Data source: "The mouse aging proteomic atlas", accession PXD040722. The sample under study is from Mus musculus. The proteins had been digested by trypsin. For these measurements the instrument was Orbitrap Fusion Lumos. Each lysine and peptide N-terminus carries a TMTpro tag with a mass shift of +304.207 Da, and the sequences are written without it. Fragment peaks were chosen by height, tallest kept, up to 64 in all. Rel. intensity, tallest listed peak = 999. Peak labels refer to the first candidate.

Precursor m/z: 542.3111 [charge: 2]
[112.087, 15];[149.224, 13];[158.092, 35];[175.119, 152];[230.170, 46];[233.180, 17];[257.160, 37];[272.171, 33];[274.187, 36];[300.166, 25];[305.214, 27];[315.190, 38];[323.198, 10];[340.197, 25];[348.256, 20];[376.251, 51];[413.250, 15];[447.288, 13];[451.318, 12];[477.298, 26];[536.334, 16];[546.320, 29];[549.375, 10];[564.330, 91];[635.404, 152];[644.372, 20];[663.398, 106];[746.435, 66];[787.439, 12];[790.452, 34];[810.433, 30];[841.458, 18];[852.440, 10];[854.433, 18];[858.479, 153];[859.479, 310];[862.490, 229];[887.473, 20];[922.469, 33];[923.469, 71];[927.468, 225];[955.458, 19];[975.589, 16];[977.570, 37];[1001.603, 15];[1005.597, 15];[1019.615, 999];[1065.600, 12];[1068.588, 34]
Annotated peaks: 112.09 -> imm R-17, 158.09 -> y1-17, 175.12 -> y1, 257.16 -> y2-17, 274.19 -> y2, 305.21 -> whole tag, 348.26 -> a1, 376.25 -> b1, 477.30 -> b2, 536.33 -> a3, 546.32 -> b3-18, 564.33 -> b3, 635.40 -> a4, 644.37 -> y6-64, 663.40 -> b4, 746.44 -> b5-64, 810.43 -> b5
Peptide call: ATSVM(+15.99)VR (confidence 0.99)
Modifications: oxidation on M5 | Elemental formula: C39[13C]7H83N11[15N]2O14S | Calculated monoisotopic mass: 1082.6079 Da | Precursor mass error: -0.2 ppm | Explained intensity: 26% | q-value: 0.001 | Source protein: Haloacid dehalogenase-like hydrolase domain-containing protein 2 (Hdhd2, Q3UGR5) | Species: Mus musculus | Neutral mass: 1082.608 Da | Order taken from the database: none